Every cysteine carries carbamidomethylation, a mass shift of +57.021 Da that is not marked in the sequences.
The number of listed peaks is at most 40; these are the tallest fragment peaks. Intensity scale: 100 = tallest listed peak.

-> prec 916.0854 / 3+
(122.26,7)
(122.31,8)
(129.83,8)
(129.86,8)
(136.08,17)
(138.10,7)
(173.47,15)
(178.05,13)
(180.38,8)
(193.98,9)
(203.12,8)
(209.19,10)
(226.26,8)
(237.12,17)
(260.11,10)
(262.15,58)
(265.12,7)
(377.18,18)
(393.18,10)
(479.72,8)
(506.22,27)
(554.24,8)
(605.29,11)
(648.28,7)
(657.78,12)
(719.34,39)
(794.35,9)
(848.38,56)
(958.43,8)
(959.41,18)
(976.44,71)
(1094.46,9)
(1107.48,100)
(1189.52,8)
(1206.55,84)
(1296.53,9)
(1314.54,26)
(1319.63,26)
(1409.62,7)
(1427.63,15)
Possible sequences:
  TYQSWQQDGYGLIVMQENVEDSR	99%
Modified residues: none
Chemical formula: C118H176N32O42S
Precursor mass error: +0.1 ppm
Intensity explained: 85%
Bond coverage: 15 of 22
Precursor neutral mass: 2745.234 Da
Stretches of unproven order: T1-Y2, S4-Q6, Q7-G9, Y10-G11, S22-R23
Annotation:
136.08,imm(Y)
237.12,a2
260.11,int MQ
262.15,y2
265.12,b2
377.18,y3
393.18,b3
479.72,y8-H2O 2+
506.22,y4
554.24,y9 2+
605.29,y5
648.28,b5-H2O
719.34,y6
794.35,b6
848.38,y7
958.43,y8-H2O
959.41,y8-NH3
976.44,y8
1094.46,b9
1107.48,y9
1189.52,y10-NH3
1206.55,y10
1296.53,b11-H2O
1314.54,b11
1319.63,y11
1409.62,b12-H2O
1427.63,b12

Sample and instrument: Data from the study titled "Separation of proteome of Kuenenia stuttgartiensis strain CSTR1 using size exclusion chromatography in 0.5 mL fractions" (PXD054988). Organism(s): Candidatus Kuenenia stuttgartensis. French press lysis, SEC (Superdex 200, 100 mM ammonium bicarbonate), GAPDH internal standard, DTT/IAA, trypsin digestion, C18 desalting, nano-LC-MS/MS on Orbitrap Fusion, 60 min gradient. The sample: run type: fraction series; strain: CSTR1; material: cell extract; extract: size exclusion fraction F4 (0.5 mL); fraction: F4. Digestion protease: trypsin. The measurements used Orbitrap Fusion as the mass spectrometer and HCD for fragmentation.